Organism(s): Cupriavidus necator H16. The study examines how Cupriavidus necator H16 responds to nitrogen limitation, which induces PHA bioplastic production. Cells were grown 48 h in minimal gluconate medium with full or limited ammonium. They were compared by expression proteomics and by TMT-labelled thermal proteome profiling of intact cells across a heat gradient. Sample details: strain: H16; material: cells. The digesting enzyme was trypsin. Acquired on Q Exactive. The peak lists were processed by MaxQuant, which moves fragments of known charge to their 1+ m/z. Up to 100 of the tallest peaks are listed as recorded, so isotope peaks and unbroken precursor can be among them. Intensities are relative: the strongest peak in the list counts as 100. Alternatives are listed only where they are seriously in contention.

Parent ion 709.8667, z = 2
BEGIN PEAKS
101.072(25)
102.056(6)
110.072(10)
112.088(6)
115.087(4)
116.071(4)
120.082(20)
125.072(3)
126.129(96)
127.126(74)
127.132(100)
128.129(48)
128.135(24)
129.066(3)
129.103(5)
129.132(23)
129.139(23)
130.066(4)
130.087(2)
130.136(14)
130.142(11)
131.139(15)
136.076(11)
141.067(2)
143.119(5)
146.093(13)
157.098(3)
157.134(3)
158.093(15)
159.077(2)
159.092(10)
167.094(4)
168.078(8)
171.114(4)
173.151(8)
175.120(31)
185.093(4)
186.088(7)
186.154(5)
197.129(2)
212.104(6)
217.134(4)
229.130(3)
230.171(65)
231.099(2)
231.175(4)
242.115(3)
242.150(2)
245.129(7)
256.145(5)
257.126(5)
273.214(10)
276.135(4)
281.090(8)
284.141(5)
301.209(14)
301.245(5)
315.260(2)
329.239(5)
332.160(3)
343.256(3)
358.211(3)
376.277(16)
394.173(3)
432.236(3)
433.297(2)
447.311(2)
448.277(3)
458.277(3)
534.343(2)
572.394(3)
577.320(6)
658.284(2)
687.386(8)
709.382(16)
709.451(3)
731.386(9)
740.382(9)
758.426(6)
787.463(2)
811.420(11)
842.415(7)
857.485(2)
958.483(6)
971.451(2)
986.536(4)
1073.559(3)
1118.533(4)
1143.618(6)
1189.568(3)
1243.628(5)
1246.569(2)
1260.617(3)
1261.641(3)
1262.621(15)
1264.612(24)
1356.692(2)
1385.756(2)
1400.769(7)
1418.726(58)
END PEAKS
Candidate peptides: {"(tmt)-AFQ(deam)YAFQASR": "99%"}
Mods: a TMT 6/10/11-plex tag on the N-terminus and deamidation on Q3
Monoisotopic mass: 1417.7193 Da
Precursor error: -0.3 ppm
Intensity explained: 68%
Bond coverage: 7 of 9
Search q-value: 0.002
From protein: ATP-dependent Clp protease ATP-binding subunit (clpC2, Q0K1F3)
Species: Cupriavidus necator
Observed mass: 1417.719 Da
Residues the ladder does not order: Q7-S9
Marked peaks: immonium Q (101.072) | immonium R-NH3 (112.088) | immonium F (120.082) | reporter (126.129) | reporter (127.126) | reporter (127.132) | reporter (128.129) | reporter (128.135) | reporter (129.132) | reporter (129.139) | reporter (130.136) | reporter (130.142) | reporter (131.139) | immonium Y (136.076) | y1-NH3+ (158.093) | y1+ (175.120) | whole tag (230.171) | whole tag isotope (231.175) | y2-NH3+ (245.129) | a1+ (273.214) | b1+ (301.209) | b2+ (448.277) | b3+ (577.320) | b4+ (740.382) | b5+ (811.420) | y7+ (842.415) | b6+ (958.483) | y8+ (971.451) | y9+ (1118.533) | precursor+ (1418.726)